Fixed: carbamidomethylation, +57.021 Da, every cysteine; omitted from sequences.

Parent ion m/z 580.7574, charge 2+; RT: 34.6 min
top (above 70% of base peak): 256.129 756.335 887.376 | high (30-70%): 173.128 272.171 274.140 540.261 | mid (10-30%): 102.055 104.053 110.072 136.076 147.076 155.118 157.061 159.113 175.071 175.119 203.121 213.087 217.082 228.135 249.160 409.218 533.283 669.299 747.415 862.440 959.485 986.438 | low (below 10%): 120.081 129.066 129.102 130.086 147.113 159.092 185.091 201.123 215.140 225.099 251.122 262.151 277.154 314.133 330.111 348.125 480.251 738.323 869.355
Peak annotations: y1 +R at 175.12; y2 +S at 262.15; y3 +F at 409.22; y4 +M at 540.26; y5 +E at 669.30; y6 +S at 756.34; y7 +M at 887.38; y8 +V at 986.44; b2 +SS at 175.07; b3 +V at 274.14; y6-18 at 738.32; y7-18 at 869.36; b2-18 at 157.06; b3-18 at 256.13; a2 at 147.08; internal SE at 217.08; internal MSE-18 at 330.11; internal MSE at 348.13; imm E at 102.06; imm M at 104.05; imm F at 120.08
Top candidate: SSVMSEMFSR
Confidence: 0.99
Formula: C47H77N13O17S2
Error: +0.1 ppm
Intensity explained: 59%
Bonds covered: 8 of 9

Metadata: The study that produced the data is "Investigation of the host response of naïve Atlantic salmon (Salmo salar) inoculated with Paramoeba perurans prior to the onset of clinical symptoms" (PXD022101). Sample origin: Salmo salar. Sample conditions: material: blood serum. Proteolytic enzyme: trypsin. Instrument = Q Exactive; fragmentation = HCD.